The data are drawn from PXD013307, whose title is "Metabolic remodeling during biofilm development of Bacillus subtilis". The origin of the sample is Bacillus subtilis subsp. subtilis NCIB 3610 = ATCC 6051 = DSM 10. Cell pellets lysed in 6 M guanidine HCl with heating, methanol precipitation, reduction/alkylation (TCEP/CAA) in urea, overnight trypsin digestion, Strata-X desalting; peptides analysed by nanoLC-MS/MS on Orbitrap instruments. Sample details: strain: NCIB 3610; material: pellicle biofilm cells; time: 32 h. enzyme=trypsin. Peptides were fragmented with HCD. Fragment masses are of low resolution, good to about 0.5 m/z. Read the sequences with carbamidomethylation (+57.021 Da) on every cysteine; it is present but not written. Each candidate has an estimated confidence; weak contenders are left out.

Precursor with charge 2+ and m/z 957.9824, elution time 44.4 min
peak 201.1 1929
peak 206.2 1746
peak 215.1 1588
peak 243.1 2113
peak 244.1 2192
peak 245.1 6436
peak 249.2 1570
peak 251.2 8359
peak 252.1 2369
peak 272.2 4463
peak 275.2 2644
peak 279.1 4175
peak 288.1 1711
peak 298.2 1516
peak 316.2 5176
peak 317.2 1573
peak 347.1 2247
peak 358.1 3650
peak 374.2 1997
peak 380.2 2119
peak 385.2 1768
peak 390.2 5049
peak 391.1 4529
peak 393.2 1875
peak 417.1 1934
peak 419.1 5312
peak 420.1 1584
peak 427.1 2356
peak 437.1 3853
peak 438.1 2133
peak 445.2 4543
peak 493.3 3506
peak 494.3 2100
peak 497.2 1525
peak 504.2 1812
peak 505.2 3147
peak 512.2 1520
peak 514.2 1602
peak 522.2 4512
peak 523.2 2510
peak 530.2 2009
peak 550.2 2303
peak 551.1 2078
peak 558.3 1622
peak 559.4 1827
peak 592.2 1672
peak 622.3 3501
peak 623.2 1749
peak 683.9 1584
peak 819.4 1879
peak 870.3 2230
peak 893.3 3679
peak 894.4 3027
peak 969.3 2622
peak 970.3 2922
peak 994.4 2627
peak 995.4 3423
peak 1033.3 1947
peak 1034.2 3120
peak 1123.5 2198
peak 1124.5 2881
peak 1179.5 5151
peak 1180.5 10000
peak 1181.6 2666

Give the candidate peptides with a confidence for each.
MFTGIIEETGTIESMKK
Assignment confidence: secure, 99%

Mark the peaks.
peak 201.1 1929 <?>
peak 206.2 1746 <?>
peak 215.1 1588 <?>
peak 243.1 2113 <?>
peak 244.1 2192 <?>
peak 245.1 6436 <?>
peak 249.2 1570 <?>
peak 251.2 8359 <a2>
peak 252.1 2369 <?>
peak 272.2 4463 <?>
peak 275.2 2644 <y2>
peak 279.1 4175 <b2>
peak 288.1 1711 <?>
peak 298.2 1516 <?>
peak 316.2 5176 <?>
peak 317.2 1573 <?>
peak 347.1 2247 <?>
peak 358.1 3650 <?>
peak 374.2 1997 <?>
peak 380.2 2119 <b3>
peak 385.2 1768 <?>
peak 390.2 5049 <?>
peak 391.1 4529 <?>
peak 393.2 1875 <?>
peak 417.1 1934 <?>
peak 419.1 5312 <b4-H2O>
peak 420.1 1584 <b4-H2O isotope>
peak 427.1 2356 <?>
peak 437.1 3853 <b4>
peak 438.1 2133 <?>
peak 445.2 4543 <?>
peak 493.3 3506 <y4>
peak 494.3 2100 <?>
peak 497.2 1525 <?>
peak 504.2 1812 <?>
peak 505.2 3147 <?>
peak 512.2 1520 <?>
peak 514.2 1602 <?>
peak 522.2 4512 <a5>
peak 523.2 2510 <?>
peak 530.2 2009 <?>
peak 550.2 2303 <b5>
peak 551.1 2078 <?>
peak 558.3 1622 <?>
peak 559.4 1827 <?>
peak 592.2 1672 <?>
peak 622.3 3501 <y5>
peak 623.2 1749 <y5 isotope>
peak 683.9 1584 <?>
peak 819.4 1879 <?>
peak 870.3 2230 <?>
peak 893.3 3679 <y8>
peak 894.4 3027 <?>
peak 969.3 2622 <?>
peak 970.3 2922 <?>
peak 994.4 2627 <y9 or a9>
peak 995.4 3423 <?>
peak 1033.3 1947 <?>
peak 1034.2 3120 <?>
peak 1123.5 2198 <y10>
peak 1124.5 2881 <?>
peak 1179.5 5151 <?>
peak 1180.5 10000 <b11>
peak 1181.6 2666 <b11 isotope>

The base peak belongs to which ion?
The signal at m/z 1180.5 corresponds to b11, namely the first 11 residues (MFTGIIEETGT), charge 1+.

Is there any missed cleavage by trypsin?
missed=1; after K16.